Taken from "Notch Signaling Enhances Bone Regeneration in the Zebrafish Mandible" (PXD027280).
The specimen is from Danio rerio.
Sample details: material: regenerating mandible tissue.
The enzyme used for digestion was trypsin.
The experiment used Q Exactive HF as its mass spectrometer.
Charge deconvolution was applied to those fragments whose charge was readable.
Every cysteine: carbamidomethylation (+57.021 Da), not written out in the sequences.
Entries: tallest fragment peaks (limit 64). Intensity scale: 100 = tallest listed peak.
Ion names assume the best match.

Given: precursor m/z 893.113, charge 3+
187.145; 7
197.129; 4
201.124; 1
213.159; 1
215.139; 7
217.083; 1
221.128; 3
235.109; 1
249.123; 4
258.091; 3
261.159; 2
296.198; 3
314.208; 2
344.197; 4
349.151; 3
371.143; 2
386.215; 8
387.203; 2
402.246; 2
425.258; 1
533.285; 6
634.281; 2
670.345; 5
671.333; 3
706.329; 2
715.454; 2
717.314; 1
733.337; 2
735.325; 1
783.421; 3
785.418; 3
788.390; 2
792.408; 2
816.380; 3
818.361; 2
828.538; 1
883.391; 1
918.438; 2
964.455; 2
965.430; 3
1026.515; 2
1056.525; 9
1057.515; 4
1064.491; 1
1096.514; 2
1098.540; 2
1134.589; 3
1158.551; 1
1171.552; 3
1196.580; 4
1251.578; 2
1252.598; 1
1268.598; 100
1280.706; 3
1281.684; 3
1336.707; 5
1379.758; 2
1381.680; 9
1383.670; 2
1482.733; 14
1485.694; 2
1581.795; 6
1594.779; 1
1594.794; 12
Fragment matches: 386.22: y3+, 533.29: y4+, 670.35: y5+, 783.42: y6+, 1056.53: y9+, 1171.55: y10+, 1268.60: y11+, 1381.68: y12+, 1482.73: y13+, 1581.80: y14+, 1158.55: y20++, 215.14: b2+, 1096.51: b9+, 1251.58: y11-NH3+, 197.13: b2-H2O+, 344.20: b3-H2O+, 818.36: b7-H2O+, 965.43: b8-H2O+, 1064.49: b19-NH3++, 187.15: a2+, 201.12: internal VT, 213.16: internal LV, 217.08: internal TN[Deamidated], 221.13: internal TF-CO, 249.12: internal TF, 261.16: internal FL, 296.20: internal LVT-H2O, 314.21: internal LVT
Rank 1: ITFTN[Deamidated]EEFLVTLPDGSEIHFPNR 65%; ITFTNEEFLVTLPDGSEIHFPNR isolated at M+1 25%
Protein match: Galectin (lgals2a, Q6TGN5); Taxon: Danio rerio; Precursor neutral mass: 2676.317 Da